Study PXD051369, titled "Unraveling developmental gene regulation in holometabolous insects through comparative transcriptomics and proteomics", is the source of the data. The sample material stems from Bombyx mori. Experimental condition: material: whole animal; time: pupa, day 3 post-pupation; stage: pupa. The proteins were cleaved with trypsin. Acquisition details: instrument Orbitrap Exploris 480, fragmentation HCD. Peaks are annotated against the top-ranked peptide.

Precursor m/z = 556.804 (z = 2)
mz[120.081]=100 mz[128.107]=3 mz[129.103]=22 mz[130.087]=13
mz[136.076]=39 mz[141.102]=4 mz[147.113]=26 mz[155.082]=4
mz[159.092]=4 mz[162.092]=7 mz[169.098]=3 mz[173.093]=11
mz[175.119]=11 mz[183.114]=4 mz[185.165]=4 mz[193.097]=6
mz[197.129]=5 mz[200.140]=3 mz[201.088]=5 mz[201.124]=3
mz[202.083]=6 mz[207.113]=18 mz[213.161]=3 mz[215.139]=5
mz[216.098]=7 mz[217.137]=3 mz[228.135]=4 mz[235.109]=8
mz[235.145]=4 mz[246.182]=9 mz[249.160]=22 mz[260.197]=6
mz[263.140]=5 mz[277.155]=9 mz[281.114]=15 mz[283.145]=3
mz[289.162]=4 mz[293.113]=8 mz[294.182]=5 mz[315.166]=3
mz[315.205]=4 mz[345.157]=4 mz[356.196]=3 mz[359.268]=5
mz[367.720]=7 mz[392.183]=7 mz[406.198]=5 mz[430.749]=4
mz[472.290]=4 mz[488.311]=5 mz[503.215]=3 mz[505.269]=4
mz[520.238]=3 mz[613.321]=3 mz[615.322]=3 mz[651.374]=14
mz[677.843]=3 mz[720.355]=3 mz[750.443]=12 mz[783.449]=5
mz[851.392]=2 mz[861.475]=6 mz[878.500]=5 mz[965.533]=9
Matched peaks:
* 147.11 = y1
* 246.18 = y2
* 359.27 = y3
* 488.31 = y4
* 651.37 = y5
* 750.44 = y6
* 878.50 = y7
* 965.53 = y8
* 235.11 = b2
* 129.10 = y1-H2O
* 130.09 = y1-NH3
* 861.48 = y7-NH3
* 430.75 = y7-H2O++
* 345.16 = b3-H2O
* 207.11 = a2
* 185.17 = int. IV-CO
* 200.14 = int. QV-CO
* 213.16 = int. IV
* 216.10 = int. SQ
* 228.14 = int. QV
* 235.15 = int. VY-CO
* 263.14 = int. VY
* 293.11 = int. YE
* 315.17 = int. SQV
* 392.18 = int. VYE
* 406.20 = int. YEI
* 505.27 = int. VYEI
* 120.08 = imm. F
* 136.08 = imm. Y
Best match: FSQVYEIVK, confident, 99%
PTMs: none; Chemical formula: C53H81N11O15; Calculated mass: 1111.5914 Da; Taxon: Bombyx mori; Neutral mass: 1111.593 Da; Residues whose order the peaks leave open: none